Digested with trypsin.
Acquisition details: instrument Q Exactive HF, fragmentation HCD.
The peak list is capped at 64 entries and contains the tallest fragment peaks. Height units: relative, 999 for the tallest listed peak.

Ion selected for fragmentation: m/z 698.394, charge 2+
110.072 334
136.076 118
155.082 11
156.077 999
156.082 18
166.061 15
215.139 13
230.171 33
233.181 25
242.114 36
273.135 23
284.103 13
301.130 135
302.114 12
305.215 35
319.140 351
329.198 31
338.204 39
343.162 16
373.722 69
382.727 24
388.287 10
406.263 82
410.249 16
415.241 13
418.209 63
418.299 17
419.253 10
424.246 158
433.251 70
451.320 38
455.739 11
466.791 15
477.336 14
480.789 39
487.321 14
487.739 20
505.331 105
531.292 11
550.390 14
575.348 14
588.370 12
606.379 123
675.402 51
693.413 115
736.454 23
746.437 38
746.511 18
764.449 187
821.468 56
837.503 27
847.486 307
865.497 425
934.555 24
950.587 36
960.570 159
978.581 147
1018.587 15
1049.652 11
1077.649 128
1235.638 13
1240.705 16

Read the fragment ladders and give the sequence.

For the precursor at m/z 698.394 in charge state 2+, the neutral mass is 1394.773 Da.

The y ladder begins at 19.018 (water plus a proton) and is read from the C-terminus:
y1 156.077: +137.059 = H
y2 319.140: +163.063 = Y
y3 418.209: +99.069 = V
y4 531.292: +113.083 = L/I
Last y ion to whole peptide (MH+): 864.49 = a gap that this step does not resolve

b series, reading in from the N-terminus, initial value a proton (1.007):
b1 406.263: +405.256 = T with the terminal +304.21
b2 505.331: +99.068 = V
b3 606.379: +101.048 = T
b4 693.413: +87.034 = S
b5 764.449: +71.036 = A
b6 865.497: +101.048 = T
b7 978.581: +113.084 = L/I
b8 1077.649: +99.068 = V
b9 1240.705: +163.056 = Y
Delta (MH+ - H2O - last b): 137.07 = H

Spectrum assigned to (+304.21)-TVTSATIVYH (calc. 1394.773 Da). These steps cannot tell L from I.

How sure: 0.99
Fragment ions:
y1+	156.08
b6+	865.50
y2+	319.14
immonium H	110.07
b6-H2O+	847.49
b5+	764.45
b7-H2O+	960.57
b7+	978.58
y2-H2O+	301.13
b8+	1077.65
b3+	606.38
immonium Y	136.08
b4+	693.41
b2+	505.33
b1+	406.26
y3+	418.21
b4-H2O+	675.40
b5-H2O+	746.44
a7+	950.59
intact tag	305.22
a6+	837.50
a5+	736.45
b9+	1240.71
a2+	477.34
b2-H2O+	487.32
internal-TI	215.14
b3-H2O+	588.37
a8+	1049.65
y4+	531.29